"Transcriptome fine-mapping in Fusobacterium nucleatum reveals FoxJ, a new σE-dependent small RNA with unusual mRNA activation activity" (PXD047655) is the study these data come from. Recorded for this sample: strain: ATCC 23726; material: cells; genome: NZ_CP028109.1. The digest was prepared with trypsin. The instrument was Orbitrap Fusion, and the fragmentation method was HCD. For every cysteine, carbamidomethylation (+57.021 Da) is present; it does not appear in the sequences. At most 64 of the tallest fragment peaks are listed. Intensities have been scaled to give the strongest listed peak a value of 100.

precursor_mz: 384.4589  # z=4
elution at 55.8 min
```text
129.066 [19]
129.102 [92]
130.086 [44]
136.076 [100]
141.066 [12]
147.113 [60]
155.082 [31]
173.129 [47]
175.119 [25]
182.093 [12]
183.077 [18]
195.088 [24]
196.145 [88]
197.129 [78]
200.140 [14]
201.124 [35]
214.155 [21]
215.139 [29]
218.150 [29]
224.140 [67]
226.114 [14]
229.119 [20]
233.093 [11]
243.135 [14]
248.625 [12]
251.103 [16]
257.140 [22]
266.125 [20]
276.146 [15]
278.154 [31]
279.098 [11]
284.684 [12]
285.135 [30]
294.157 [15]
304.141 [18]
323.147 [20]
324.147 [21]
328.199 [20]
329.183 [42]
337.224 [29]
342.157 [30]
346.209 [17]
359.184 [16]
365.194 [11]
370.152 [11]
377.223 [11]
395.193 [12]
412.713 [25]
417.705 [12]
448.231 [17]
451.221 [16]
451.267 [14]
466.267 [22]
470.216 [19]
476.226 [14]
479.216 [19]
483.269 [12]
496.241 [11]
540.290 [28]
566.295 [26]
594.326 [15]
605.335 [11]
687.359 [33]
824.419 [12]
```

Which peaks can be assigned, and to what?
129.102 y1-18; 224.140 b2-18; 147.113 y1; 130.086 y1-17; 329.183 y3-17; 201.124 y2-17; 687.359 y6; 342.157 int. HFG; 218.150 y2; 337.224 b3-18; 540.290 y5; 412.713 y7^2; 466.267 b4-18; 214.155 a2; 323.147 int. GHQ; 328.199 y3-18; 470.216 int. FGHQ; 479.216 int. HFGH; 346.209 y3; 294.157 int. GVH; 594.326 b6-18; 200.140 y2-18; 824.419 y7; 483.269 y4; 365.194 int. AGVH

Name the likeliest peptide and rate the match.
QLLEAGVHFGHQAK
ID confidence: 99%
Also possible: none found

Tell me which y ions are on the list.
y1, y2, y3, y4, y5, y6 and y7.